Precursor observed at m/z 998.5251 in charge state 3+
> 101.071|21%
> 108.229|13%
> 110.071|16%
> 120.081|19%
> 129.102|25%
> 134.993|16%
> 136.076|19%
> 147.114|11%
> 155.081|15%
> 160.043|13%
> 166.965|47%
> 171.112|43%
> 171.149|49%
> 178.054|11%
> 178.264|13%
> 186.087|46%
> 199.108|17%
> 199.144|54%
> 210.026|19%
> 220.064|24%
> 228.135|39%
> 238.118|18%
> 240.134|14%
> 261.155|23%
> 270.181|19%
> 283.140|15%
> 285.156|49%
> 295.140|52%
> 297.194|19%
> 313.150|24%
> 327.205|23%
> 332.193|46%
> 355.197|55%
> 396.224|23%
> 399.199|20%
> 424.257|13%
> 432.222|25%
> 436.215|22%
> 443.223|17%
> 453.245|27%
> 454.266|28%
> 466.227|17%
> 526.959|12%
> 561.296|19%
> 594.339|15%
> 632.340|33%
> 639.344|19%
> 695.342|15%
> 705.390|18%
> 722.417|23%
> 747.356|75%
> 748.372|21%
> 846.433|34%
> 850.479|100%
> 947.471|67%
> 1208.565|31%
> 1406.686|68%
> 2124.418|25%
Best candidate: VVAQGPGLQPTGVVQGVPTNFTVDATQAGGK
Estimated probability: 0.90
Could also be: none close
Modified residues: none; Theoretical neutral mass: 2992.5618 Da; Error: -2.8 ppm; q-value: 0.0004; Taxon: Ixodes scapularis; Measured neutral mass: 2992.553 Da
Identified fragments:
ion	m/z
y1 +K	147.114
y3 +GG	261.155
y4 +A	332.193
y6 +TQ	561.296
y7 +A	632.340
y8 +D	747.356
y9 +V	846.433
y10 +T	947.471
y14	1406.686
b2 +VV	199.144
b3 +A	270.181
b8	722.417
b9 +Q	850.479
y1-H2O	129.102
y5-NH3	443.223
y14-NH3²⁺	695.342
b8-NH3	705.390
a2	171.149
internal GP	155.081
internal VA	171.112
internal QG	186.087
internal PT	199.108
internal VQ	228.135
internal QGP	283.140
internal VQG	285.156
internal PTN-H2O	295.140
internal PTN	313.150
internal VVQ	327.205
internal PTGV	355.197
internal PGLQ	396.224
internal PTGVV	454.266
imm Q	101.071
imm F	120.081

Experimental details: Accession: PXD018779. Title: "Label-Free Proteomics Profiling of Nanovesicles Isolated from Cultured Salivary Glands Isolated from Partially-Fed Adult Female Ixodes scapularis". Biological source: Ixodes scapularis. Extracellular vesicles secreted by ex vivo cultured salivary glands of partially fed adult female Ixodes scapularis were purified on a sucrose density gradient and their protein cargo was characterised by label-free proteomics. This is a descriptive cargo catalogue from two independent vesicle preparations, with no compared conditions. Sample details: material: salivary gland extracellular vesicles; time: partially fed adult female, 24 hours ex vivo culture; medium: L15C300 vesicle-free medium; extract: sucrose gradient vesicle fraction. Digest: trypsin. Spectrometer: Q Exactive HF.